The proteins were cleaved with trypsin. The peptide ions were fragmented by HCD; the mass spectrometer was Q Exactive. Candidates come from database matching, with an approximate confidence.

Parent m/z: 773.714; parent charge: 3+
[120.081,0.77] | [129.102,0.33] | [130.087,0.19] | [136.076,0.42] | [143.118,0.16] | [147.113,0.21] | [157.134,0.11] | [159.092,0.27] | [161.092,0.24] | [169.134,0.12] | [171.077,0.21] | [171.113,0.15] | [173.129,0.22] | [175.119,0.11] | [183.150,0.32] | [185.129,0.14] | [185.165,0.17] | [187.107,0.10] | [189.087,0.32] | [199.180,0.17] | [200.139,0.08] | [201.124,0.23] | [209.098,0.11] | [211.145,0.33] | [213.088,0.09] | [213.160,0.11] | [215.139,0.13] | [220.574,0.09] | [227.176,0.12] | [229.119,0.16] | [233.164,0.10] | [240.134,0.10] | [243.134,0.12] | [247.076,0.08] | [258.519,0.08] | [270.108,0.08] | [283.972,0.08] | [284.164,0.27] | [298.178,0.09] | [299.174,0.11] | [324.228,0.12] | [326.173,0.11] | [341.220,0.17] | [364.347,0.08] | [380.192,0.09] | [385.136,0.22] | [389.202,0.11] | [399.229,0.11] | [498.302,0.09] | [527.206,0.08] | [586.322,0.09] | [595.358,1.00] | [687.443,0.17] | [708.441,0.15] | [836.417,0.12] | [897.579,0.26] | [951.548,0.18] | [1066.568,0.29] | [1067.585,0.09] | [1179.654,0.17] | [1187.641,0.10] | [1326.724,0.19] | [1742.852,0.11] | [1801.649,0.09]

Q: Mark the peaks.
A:
immonium F	120.081
y1-H2O	129.102
y1-NH3	130.087
y1	147.113
immonium W	159.092
a2	161.092
b2-H2O	171.077
SL-CO internal	173.129
LP-CO internal	183.150
b2	189.087
SL internal	201.124
LP internal	211.145
LT internal	215.139
LD internal	229.119
DM internal	247.076
b3-H2O	284.164
y5 2+	298.178
LPL internal	324.228
b4	389.202
y4	498.302
y5	595.358
y6	708.441
y8	951.548
y9	1066.568
y10	1179.654
y11	1326.724

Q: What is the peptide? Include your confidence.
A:
#1 TSLSSGDMDVFLDGWLPLTHK - 0.99